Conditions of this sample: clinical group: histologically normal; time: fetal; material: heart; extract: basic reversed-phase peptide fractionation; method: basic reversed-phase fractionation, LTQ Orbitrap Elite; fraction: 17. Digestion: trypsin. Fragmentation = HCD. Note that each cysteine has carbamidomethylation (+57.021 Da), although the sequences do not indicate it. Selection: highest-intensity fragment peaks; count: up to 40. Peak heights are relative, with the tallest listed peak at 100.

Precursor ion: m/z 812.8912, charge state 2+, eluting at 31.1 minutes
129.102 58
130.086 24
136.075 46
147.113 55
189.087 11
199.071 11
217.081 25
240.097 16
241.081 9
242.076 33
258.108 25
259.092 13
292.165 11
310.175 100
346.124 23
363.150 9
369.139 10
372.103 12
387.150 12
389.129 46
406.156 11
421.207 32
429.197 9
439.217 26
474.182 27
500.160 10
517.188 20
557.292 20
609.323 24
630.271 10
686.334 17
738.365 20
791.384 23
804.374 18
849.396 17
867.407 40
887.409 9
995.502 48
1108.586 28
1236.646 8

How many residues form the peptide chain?
It contains 13 residues.

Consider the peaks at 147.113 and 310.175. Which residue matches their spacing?
The interval measures 163.062 and matches tyrosine (Y), residue mass 163.063.

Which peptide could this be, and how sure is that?
(+43.01)-SEEQLKEEGIEYK (99%)

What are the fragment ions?
129.10 = y1-H2O; 130.09 = y1-NH3; 136.08 = immonium Y; 147.11 = y1; 240.10 = EQ-H2O internal; 241.08 = EE-H2O internal; 242.08 = b2-H2O; 258.11 = EQ internal; 259.09 = EE internal; 292.17 = y2-H2O; 310.18 = y2; 369.14 = EEQ-H2O internal; 387.15 = EEQ internal; 389.13 = b3; 421.21 = y3-H2O; 429.20 = EEGI internal; 439.22 = y3; 500.16 = b4-NH3; 517.19 = b4; 609.32 = y5; 630.27 = b5; 738.37 = y6; 804.37 = precursor-NH3 2+; 849.40 = y7-H2O; 867.41 = y7; 887.41 = b7; 995.50 = y8; 1108.59 = y9; 1236.65 = y10

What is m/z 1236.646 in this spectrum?
The m/z 1236.646 peak is y10, meaning the last 10 residues (QLKEEGIEYK), charge 1+.

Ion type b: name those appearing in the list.
b3, b4, b5 and b7.

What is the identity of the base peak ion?
That peak, m/z 310.175, is y2: the last 2 residues (YK), charge 1+.

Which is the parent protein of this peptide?
Dihydrolipoyl dehydrogenase, mitochondrial (DLD, P09622), residues 405 to 417.